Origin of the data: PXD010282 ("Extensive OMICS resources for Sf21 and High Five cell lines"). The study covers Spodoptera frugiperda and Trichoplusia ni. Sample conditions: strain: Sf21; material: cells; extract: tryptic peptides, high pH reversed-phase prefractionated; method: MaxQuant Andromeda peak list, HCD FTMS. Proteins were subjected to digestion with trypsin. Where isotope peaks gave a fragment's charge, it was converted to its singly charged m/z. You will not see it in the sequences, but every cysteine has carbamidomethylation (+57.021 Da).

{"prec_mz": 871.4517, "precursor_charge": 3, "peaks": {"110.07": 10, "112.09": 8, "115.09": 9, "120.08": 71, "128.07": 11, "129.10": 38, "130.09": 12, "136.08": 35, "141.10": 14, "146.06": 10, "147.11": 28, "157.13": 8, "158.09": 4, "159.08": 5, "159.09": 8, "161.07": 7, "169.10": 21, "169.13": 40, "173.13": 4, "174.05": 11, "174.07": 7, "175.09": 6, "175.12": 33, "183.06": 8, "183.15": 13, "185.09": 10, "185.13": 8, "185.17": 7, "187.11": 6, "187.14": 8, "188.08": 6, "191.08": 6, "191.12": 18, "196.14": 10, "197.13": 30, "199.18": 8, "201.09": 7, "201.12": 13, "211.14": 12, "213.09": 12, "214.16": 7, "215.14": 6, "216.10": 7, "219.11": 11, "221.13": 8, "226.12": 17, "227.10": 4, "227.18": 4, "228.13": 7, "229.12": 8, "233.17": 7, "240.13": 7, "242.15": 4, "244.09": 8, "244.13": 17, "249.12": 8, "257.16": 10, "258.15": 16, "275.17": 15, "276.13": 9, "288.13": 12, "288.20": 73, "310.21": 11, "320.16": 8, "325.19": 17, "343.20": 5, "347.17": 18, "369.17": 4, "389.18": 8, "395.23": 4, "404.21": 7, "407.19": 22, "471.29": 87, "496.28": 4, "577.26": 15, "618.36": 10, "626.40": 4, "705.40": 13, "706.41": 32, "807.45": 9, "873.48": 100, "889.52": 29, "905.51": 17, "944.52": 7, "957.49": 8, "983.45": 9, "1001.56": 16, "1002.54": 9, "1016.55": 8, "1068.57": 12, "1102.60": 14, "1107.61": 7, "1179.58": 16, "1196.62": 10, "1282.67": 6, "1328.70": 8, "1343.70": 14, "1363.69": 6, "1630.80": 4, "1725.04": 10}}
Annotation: 120.08 imm F | 129.10 y1-H2O | 130.09 y1-NH3 | 136.08 imm Y | 147.11 y1 | 159.09 imm W | 226.12 b2-H2O | 227.10 b2-NH3 | 240.13 internal APA | 244.13 b2 | 257.16 y2-H2O | 258.15 y2-NH3 | 275.17 y2 | 310.21 internal PVL | 320.16 internal AFT | 325.19 internal PVQ | 389.18 b3-H2O | 407.19 b3 | 471.29 y4 | 618.36 y5 | 705.40 y6 | 873.48 y8 | 944.52 y9 | 983.45 b8 | 1001.56 y10 | 1002.54 y19-H2O++ | 1102.60 y11 | 1179.58 b10 | 1363.69 b12
Hits: {"DKYPSTTW[+3.9949]PVLAFTGAPASFPVQK": "moderate, 75%", "none of these": "very low, 25%"}